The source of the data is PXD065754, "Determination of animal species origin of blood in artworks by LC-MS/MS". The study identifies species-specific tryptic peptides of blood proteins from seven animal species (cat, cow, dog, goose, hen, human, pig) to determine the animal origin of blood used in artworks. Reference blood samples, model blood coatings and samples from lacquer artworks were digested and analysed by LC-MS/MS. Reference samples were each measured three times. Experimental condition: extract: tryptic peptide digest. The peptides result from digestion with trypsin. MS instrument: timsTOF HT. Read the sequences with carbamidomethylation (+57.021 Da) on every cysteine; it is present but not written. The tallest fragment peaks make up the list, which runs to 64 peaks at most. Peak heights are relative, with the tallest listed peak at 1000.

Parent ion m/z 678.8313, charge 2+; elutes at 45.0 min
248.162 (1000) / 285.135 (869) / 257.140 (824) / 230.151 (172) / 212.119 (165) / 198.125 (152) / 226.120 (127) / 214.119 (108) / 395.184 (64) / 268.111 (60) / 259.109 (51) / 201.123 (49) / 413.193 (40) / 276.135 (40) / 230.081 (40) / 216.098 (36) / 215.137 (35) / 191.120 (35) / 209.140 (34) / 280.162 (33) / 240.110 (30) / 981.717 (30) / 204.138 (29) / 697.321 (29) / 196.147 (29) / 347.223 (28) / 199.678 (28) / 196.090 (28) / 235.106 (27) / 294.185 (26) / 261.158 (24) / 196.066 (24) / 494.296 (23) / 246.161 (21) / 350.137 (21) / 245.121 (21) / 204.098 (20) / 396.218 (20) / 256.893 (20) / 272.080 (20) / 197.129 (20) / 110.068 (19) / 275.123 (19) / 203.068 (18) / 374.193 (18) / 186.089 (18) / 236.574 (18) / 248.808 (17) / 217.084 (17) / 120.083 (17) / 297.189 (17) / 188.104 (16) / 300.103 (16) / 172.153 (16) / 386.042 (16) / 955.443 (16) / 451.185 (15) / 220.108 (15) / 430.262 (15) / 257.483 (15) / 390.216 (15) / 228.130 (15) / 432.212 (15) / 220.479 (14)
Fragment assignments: 248.162 is y2, 347.223 is y3, 494.296 is y4, 285.135 is b2, 413.193 is b3, 230.151 is y2-H2O, 395.184 is b3-H2O, 257.140 is a2, 201.123 is int(VT), 203.068 is int(SD), 235.106 is int(FS), 276.135 is int(FQ), 350.137 is int(FSD), 451.185 is int(TFSD), 120.083 is imm(F)
Possible sequences: {"HFQTFSDFVTK": "probable"}
Modified residues: none
Intensity explained: 66%
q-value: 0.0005
Source protein: Uncharacterized protein (A0A8B9ILB0)
Species: Anser cygnoides